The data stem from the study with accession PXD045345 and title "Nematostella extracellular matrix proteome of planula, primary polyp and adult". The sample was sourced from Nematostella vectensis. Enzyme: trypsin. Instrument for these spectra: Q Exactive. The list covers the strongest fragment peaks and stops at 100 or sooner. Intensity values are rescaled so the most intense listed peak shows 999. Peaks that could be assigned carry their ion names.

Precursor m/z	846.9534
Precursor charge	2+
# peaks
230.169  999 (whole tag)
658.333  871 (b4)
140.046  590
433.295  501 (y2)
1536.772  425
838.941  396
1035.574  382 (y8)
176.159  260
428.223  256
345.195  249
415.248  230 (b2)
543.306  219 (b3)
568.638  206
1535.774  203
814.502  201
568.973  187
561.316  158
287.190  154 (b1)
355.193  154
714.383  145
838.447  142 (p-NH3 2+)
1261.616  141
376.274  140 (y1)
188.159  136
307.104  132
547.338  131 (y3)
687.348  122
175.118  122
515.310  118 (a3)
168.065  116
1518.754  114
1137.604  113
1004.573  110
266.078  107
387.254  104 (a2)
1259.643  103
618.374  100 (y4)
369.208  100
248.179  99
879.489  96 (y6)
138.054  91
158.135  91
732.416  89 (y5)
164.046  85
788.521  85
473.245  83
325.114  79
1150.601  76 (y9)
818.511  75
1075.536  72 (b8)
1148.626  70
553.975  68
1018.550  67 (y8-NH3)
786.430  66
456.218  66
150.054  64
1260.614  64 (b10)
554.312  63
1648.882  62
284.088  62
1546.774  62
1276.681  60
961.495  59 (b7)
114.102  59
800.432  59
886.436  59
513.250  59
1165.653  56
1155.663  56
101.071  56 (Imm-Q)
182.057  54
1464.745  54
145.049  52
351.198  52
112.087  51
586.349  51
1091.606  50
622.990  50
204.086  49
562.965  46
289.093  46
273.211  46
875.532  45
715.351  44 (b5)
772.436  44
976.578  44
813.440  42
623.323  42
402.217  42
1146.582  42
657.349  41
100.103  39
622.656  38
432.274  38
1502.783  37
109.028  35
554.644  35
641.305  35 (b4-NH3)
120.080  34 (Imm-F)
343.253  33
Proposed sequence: [+229.1629]-GQQN[+0.9840]GVFNANGK[+229.1629] (prob. 0.99)
Mods: a TMT 6/10/11-plex tag on the N-terminus, deamidation on N4 and a TMT 6/10/11-plex tag on K12 | Chemical formula: C67[13C]8H119N19[15N]2O23 | Error: -4.4 ppm | Cleavages seen: 11 of 11 | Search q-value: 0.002 | Protein match: Fascin (NEMVEDRAFT_v1g182068, A7RUD3) | Location: 467-478 | Neutral mass: 1691.892 Da